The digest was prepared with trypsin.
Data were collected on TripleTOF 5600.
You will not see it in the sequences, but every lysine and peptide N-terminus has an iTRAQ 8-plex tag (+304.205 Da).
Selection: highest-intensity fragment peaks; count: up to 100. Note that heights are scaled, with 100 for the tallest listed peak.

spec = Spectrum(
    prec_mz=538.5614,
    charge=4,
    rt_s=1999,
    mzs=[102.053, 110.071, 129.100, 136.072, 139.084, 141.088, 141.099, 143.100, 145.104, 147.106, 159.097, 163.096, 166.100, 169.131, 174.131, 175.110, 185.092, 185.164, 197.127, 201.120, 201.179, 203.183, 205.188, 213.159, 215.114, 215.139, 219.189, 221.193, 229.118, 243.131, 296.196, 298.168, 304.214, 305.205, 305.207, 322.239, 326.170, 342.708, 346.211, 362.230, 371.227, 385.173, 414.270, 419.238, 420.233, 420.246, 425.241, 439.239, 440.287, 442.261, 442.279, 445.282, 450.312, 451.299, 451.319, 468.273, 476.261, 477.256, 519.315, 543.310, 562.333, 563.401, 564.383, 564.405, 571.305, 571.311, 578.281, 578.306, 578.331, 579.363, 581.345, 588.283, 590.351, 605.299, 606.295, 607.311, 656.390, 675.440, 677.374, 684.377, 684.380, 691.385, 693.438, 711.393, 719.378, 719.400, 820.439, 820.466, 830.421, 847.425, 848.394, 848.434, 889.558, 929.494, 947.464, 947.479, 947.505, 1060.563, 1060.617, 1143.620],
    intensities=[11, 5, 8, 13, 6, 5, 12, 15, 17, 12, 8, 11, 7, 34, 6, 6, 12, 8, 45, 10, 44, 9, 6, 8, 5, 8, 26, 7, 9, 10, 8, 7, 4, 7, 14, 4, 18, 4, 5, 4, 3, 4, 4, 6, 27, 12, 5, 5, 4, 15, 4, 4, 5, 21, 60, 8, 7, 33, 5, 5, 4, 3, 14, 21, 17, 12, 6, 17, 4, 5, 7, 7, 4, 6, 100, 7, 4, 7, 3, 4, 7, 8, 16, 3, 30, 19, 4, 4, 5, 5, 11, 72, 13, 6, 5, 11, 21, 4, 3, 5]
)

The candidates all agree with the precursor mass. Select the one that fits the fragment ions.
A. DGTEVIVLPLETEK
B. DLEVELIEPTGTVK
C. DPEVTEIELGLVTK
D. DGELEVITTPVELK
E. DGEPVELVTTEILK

Select D (DGELEVITTPVELK).

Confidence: 99%
Peak identities: [(451.319, "y1"), (564.405, "y2"), (693.438, "y3"), (889.558, "y5"), (445.282, "y5++"), (420.246, "b1"), (477.256, "b2"), (606.295, "b3"), (719.378, "b4"), (848.434, "b5"), (947.505, "b6"), (1060.563, "b7"), (675.440, "y3-H2O"), (588.283, "b3-H2O"), (830.421, "b5-H2O"), (929.494, "b6-H2O"), (1143.620, "b8-H2O"), (578.306, "a3"), (691.385, "a4"), (326.170, "internal PVE"), (102.053, "imm E")]